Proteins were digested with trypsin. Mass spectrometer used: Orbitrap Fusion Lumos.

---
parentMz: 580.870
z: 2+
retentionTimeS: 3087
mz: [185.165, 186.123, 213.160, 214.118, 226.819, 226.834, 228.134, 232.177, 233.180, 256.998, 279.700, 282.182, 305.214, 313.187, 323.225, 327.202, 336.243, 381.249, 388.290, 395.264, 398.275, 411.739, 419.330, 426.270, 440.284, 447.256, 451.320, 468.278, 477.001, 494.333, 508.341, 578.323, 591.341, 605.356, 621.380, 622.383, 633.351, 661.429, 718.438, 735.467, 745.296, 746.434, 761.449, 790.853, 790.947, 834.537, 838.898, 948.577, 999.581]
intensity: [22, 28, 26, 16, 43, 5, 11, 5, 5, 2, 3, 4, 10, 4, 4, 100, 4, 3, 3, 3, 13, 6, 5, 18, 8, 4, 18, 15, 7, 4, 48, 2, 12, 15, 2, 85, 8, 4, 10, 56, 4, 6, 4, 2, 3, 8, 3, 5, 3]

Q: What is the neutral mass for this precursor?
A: Computed: 1159.725 Da. Method: (m/z − 1.00728) × 2.

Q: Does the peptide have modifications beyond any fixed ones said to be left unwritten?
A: Yes, as follows: a TMTpro tag on K8.

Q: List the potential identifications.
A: VINVINGK[TMTpro] (prob. 99%)

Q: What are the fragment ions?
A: 185.165 = a2, 186.123 = internal NV-CO, 213.160 = b2, 214.118 = internal NV, 228.134 = internal IN, 305.214 = cleaved tag, 327.202 = b3, 398.275 = a4, 426.270 = b4, 440.284 = internal INVI, 451.320 = y1, 508.341 = y2, 605.356 = y3-NH3, 622.383 = y3, 718.438 = y4-NH3, 735.467 = y4, 834.537 = y5, 948.577 = y6

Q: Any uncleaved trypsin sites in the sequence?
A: No, none.

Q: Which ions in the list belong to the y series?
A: y1, y2, y3, y4, y5 and y6.

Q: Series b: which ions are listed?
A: b2, b3 and b4.

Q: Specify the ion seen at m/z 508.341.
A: The peak at m/z 508.341 belongs to y2, i.e. the last 2 residues (GK), charge 1+.